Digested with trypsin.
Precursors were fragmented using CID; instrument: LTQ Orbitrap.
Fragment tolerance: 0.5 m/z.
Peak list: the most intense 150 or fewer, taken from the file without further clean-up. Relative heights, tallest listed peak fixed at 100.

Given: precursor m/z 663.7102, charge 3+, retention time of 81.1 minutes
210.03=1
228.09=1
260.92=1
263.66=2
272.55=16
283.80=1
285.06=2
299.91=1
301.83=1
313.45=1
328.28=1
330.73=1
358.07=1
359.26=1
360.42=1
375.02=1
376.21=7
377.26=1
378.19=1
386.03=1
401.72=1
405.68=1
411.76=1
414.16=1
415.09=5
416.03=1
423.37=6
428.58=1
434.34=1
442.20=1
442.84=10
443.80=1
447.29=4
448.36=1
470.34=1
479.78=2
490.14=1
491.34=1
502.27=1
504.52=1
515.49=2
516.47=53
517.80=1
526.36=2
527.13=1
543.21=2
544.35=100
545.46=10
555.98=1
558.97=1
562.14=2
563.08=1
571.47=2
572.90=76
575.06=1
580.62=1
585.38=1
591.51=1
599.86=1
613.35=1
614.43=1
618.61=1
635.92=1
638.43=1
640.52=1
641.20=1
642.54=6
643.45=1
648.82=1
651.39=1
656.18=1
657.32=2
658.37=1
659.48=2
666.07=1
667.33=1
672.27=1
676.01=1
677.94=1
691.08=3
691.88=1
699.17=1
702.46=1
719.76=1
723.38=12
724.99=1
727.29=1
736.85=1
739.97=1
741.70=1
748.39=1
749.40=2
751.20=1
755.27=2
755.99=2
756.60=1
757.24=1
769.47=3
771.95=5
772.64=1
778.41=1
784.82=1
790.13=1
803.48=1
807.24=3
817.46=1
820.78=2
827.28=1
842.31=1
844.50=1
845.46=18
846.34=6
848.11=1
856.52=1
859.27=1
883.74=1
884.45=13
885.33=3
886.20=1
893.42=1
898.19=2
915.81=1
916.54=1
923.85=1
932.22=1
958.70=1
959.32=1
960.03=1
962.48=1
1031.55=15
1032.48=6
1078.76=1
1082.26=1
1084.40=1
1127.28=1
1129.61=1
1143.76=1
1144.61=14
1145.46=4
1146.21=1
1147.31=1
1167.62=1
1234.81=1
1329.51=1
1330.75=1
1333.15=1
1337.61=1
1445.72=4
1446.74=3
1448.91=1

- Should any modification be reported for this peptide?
  Affirmative: a TMT 6/10/11-plex tag on the N-terminus and a TMT 6/10/11-plex tag on K13.

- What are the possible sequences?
  [+229.1629]-QLNAVEFLWDPAK[+229.1629] (99%)

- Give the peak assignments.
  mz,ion
376.21,y1
447.29,y2
544.35,y3
272.55,y3 2+
659.48,y4
845.46,y5
423.37,y5 2+
884.45,b6
442.84,b6 2+
1031.55,b7
516.47,b7 2+
1144.61,b8
572.90,b8 2+
1445.72,b10
723.38,b10 2+
771.95,b11 2+
377.26,y1 13C
448.36,y2 13C
545.46,y3 13C
846.34,y5 13C
885.33,b6 13C
1032.48,b7 13C
1145.46,b8 13C
1446.74,b10 13C

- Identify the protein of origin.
  Transcription factor CP2-like protein 1 (TFCP2L1, Q9NZI6), residues 149 to 161 (shared; other genes: 1).

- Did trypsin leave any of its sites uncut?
  No.

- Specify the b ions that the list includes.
  b6, b7, b8, b10 and b11.

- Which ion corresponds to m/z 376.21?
  The peak at m/z 376.21 is assigned to y1, which represents the last residue (K), charge 1+.